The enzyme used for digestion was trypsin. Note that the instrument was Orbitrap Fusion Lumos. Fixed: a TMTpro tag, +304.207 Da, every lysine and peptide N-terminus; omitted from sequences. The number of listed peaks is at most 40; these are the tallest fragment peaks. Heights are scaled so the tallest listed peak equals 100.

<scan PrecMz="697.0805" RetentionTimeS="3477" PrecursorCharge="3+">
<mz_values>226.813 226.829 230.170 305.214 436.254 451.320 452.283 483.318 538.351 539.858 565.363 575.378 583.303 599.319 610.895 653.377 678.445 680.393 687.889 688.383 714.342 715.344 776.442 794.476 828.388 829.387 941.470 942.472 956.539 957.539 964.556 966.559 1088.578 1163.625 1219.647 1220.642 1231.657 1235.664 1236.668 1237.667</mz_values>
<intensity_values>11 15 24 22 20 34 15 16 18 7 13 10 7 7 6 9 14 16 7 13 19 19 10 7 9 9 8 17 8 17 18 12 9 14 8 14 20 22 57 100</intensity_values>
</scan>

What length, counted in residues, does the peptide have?
Peptide length = 11 residues.

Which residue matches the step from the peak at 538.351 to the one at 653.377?
It works out to 115.026, which fits asparagine (N) with deamidation (residue mass 115.027).

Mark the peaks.
451.320 is y1, 538.351 is y2, 653.377 is y3, 483.318 is b3²⁺, 539.858 is b4²⁺, 575.378 is b5²⁺, 610.895 is b6²⁺, 776.442 is b9²⁺, 305.214 is tag ion

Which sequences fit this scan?
IKDLAATDN[Deamidated]SK
How sure: 99%
Also possible: none

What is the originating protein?
Uncharacterized protein (Bd0149, Q6MRD8), residues 221 to 231.

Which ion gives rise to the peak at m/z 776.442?
mz=776.442; ion=b9²⁺; description=the first 9 residues (IKDLAATDN), charge 2+

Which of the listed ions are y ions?
y1, y2 and y3.

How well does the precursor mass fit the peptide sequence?
Calculated m/z: 697.0822; error: -2.5 ppm.